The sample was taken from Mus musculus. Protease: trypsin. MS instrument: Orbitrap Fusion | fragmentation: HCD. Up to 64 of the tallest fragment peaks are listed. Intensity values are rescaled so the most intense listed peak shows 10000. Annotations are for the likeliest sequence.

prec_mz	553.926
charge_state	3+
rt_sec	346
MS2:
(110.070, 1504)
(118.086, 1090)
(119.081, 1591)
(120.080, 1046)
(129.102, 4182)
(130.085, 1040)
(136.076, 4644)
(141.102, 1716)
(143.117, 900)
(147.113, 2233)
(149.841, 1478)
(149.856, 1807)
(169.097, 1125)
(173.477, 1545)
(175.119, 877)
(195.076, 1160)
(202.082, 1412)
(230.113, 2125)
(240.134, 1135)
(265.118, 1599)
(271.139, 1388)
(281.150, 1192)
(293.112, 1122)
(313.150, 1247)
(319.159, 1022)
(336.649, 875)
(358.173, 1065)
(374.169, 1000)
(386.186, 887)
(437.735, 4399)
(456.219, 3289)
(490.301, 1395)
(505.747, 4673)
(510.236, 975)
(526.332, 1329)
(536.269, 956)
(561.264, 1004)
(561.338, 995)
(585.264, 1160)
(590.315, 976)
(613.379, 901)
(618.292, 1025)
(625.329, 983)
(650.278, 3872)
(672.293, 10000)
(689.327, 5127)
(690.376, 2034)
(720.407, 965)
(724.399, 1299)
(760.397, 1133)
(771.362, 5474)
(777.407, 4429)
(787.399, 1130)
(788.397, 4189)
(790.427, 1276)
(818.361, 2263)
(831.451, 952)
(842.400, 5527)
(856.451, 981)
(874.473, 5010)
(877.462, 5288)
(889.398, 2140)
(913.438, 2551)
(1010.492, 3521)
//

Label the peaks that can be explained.
110.070  Imm-H
129.102  y1-18
130.085  y1-17
136.076  Imm-Y
141.102  internal-PA-28
147.113  y1
169.097  internal-PA
240.134  internal-PAA
265.118  internal-YE-28
293.112  internal-YE
319.159  y3
336.649  y6^2
358.173  b2
374.169  b5^2
386.186  y7^2
456.219  y4
505.747  y10^2
561.264  y11-18^2
585.264  y5
650.278  b4
672.293  y6
771.362  y7
818.361  b6
842.400  y8
889.398  b7
913.438  y9
1010.492  y10

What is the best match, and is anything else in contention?
DK[GG]YEPAAVSEHGDK - 99%

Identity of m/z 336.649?
The ion y6^2 accounts for m/z 336.649: the last 6 residues (SEHGDK), charge 2+.

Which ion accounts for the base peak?
m/z 672.293 = y6; the last 6 residues (SEHGDK), charge 1+.

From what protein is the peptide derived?
Sodium/potassium-transporting ATPase subunit alpha-1 (Atp1a1, Q8VDN2), residues 8 to 21.